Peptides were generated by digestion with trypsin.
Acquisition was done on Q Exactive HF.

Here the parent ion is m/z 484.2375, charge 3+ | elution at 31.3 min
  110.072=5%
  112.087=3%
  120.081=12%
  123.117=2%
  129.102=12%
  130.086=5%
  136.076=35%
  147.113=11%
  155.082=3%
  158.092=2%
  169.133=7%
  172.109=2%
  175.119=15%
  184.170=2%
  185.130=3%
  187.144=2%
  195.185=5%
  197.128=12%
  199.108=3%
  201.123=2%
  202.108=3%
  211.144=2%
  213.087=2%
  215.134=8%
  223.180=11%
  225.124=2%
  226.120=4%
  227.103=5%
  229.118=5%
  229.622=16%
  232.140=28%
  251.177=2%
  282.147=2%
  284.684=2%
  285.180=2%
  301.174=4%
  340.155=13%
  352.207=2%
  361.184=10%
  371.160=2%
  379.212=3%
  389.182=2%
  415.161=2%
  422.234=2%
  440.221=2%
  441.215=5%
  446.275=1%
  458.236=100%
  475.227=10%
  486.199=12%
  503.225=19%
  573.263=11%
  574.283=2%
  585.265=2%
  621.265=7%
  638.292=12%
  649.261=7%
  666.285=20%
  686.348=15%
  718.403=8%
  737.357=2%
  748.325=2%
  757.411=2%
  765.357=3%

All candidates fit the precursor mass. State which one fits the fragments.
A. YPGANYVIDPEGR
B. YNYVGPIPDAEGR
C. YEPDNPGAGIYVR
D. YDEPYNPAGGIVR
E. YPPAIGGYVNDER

A, namely YPGANYVIDPEGR. Series b and y, matched ions: 11 for A, 3 for B, 1 for C, 1 for D and 1 for E.

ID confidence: 0.99
Peak annotations:
112.087	immonium R-17
136.076	immonium Y
155.082	internal PG
158.092	y1-17
175.119	y1
199.108	internal PE-28
201.123	internal ID-28
213.087	internal DP
226.120	internal PGA
227.103	internal PE
229.118	internal ID
229.622	y4^2+
232.140	y2
361.184	y3
389.182	b4
440.221	y4-18
458.236	y4
475.227	a5
486.199	b5-17
503.225	b5
573.263	y5
638.292	a6
649.261	b6-17
666.285	b6
686.348	y6
748.325	b7-17
765.357	b7